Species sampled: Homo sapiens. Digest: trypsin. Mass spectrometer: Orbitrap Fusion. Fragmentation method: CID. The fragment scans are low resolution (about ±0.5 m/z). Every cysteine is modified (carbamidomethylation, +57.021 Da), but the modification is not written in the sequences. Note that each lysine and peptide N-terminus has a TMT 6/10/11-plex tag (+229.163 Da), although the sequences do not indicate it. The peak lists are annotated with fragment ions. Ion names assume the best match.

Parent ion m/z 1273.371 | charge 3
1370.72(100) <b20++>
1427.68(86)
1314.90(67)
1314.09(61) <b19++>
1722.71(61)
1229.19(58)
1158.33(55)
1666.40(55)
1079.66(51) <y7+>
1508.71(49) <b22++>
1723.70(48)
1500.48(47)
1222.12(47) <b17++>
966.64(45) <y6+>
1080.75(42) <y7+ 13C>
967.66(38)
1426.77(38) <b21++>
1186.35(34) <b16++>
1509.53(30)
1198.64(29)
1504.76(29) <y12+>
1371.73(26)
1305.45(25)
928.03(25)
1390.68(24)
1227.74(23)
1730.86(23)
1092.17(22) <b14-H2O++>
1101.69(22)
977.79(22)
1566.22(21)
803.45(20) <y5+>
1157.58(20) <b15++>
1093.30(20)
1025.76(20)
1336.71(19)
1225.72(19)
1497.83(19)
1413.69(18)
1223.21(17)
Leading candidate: NKDQEVNFQEYVTFLGALALIYNEALK - 90%
Monoisotopic mass: 3817.0911 Da
Matched intensity: 38%
Cleavages seen: 7 of 26
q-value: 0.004
Source protein: Protein S100-A6 (S100A6, P06703)
Protein positions: 63-89
Organism: Homo sapiens